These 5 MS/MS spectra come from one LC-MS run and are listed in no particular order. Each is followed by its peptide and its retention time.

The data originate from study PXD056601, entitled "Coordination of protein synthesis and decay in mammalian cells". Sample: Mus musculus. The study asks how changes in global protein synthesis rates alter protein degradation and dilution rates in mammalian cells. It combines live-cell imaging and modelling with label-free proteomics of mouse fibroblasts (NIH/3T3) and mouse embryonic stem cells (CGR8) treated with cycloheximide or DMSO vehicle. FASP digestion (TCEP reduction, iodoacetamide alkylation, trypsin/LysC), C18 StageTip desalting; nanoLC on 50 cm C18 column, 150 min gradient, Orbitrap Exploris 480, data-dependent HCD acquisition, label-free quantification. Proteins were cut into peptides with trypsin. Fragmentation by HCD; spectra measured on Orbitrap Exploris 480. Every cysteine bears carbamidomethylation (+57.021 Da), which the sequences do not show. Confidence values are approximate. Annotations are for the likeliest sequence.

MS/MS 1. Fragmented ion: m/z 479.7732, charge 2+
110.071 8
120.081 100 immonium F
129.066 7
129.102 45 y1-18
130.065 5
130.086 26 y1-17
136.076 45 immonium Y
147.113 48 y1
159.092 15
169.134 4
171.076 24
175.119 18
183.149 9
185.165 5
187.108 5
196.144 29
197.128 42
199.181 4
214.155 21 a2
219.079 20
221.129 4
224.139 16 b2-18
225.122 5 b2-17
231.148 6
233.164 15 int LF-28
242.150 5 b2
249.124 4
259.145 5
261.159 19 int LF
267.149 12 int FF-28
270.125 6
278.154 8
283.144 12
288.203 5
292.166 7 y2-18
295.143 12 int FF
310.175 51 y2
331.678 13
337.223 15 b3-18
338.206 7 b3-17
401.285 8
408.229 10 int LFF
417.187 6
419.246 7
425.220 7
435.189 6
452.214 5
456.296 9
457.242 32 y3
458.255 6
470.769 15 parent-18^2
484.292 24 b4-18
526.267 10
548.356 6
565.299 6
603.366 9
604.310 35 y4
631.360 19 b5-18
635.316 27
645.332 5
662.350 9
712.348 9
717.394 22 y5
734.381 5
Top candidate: QLLFFYK - 99%
RT (min): 111.2

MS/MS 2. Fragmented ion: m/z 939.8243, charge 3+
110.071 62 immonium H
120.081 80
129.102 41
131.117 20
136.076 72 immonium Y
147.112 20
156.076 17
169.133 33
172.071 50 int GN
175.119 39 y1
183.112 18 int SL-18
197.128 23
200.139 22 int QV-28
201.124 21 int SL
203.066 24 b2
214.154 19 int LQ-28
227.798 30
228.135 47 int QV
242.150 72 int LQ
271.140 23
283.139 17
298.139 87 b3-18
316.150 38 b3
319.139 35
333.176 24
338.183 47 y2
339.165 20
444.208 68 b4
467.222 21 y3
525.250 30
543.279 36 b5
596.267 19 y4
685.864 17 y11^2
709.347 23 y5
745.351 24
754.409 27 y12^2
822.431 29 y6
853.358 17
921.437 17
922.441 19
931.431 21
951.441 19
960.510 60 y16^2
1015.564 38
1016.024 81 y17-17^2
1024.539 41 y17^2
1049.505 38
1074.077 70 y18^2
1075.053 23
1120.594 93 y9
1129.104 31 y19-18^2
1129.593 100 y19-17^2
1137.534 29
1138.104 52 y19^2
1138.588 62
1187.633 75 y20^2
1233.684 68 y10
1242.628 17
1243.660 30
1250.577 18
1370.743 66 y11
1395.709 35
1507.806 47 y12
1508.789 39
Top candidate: DSLQVQVQGNQIHHLGQLLLEEYR - 99%
RT (min): 119.8

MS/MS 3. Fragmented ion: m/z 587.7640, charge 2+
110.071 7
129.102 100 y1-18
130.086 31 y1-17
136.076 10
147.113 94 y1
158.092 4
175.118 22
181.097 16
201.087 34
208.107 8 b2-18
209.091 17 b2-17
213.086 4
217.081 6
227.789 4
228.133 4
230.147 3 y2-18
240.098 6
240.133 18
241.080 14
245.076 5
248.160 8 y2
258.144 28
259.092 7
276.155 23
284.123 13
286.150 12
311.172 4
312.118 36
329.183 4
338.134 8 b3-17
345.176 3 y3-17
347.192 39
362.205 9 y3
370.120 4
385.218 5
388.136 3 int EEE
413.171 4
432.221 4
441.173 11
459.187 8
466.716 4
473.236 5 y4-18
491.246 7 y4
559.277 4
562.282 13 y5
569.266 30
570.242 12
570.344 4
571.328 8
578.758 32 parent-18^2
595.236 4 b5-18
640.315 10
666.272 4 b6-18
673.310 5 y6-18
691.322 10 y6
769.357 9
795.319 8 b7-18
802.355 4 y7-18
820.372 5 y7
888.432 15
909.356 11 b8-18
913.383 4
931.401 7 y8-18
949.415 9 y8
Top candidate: QPEEEAENTK - 99%
RT (min): 32.5

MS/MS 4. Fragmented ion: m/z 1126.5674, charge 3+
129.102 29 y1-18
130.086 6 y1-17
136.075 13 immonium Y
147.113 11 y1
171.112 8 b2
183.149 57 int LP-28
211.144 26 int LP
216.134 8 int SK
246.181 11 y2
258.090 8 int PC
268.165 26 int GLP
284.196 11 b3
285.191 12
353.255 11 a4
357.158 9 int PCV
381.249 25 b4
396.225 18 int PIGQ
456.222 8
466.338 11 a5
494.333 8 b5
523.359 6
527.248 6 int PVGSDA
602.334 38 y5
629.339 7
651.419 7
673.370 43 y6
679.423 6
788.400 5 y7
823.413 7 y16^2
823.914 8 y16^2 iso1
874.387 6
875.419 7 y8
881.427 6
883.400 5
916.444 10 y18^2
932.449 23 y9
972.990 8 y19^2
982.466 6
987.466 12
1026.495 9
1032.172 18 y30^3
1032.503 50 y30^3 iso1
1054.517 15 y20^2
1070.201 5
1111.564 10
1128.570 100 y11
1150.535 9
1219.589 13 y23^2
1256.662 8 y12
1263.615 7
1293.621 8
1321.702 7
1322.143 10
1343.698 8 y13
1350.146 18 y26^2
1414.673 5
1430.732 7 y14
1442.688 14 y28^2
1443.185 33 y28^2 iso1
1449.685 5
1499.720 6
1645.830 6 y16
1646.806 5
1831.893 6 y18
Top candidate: LGLPIGQGGFGCIYLADTNSSKPVGSDAPCVVK - 99%
RT (min): 120.5

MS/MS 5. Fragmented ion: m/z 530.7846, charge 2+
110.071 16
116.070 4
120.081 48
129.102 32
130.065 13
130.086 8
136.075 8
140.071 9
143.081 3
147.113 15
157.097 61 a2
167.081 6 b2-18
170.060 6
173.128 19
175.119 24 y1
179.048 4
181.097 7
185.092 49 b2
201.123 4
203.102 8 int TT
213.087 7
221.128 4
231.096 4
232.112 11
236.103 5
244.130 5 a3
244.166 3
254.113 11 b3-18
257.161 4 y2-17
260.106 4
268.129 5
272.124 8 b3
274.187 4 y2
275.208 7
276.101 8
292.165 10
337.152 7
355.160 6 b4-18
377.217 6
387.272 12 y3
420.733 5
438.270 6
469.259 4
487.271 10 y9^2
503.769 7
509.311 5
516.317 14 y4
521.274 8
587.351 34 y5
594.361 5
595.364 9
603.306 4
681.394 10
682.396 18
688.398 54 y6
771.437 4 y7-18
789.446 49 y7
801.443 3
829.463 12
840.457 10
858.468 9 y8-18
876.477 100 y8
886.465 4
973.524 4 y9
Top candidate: SPSTTAELVR - 99%
RT (min): 58.4